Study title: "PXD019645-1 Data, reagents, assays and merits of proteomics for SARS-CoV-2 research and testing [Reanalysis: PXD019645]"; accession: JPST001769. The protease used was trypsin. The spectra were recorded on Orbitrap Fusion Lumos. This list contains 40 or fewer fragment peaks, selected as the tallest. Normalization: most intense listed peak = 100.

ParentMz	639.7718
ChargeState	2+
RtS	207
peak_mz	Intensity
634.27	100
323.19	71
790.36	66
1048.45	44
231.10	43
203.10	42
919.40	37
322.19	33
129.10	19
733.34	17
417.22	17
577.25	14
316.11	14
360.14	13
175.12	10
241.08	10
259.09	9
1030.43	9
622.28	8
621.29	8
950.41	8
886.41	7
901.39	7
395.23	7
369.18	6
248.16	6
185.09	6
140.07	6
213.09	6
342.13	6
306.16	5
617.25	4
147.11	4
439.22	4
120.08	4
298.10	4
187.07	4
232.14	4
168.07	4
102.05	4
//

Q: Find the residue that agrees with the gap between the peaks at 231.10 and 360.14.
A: The residue mass of glutamate (E) is 129.04, which matches the gap of 129.04.

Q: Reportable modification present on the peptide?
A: Yes, list carbamidomethylation on C8.

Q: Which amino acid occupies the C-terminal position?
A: Arginine (R).

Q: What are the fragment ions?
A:
* 175.12 = y(1)+ +R
* 232.14 = y(2)+ +G
* 417.22 = y(5)+ +GGA
* 577.25 = y(6)+ +C(+57.02)
* 634.27 = y(7)+ +G
* 733.34 = y(8)+ +V
* 790.36 = y(9)+ +G
* 919.40 = y(10)+ +E
* 1048.45 = y(11)+ +E
* 231.10 = b(2)+ +TE
* 360.14 = b(3)+ +E
* 617.25 = y(7)-NH3+
* 901.39 = y(10)-H2O+
* 1030.43 = y(11)-H2O+
* 213.09 = b(2)-H2O+
* 342.13 = b(3)-H2O+
* 203.10 = a(2)+
* 187.07 = internal-EG
* 241.08 = internal-EE-H2O
* 259.09 = internal-EE
* 298.10 = internal-EEG-H2O
* 316.11 = internal-EEG
* 102.05 = immonium E

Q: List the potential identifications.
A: TEEEGVGC(+57.02)GGAGR
How sure: firm, 99%

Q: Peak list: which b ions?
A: b2 and b3.

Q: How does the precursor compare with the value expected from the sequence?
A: The theoretical m/z is 639.7726, which gives an error of -1.2 ppm.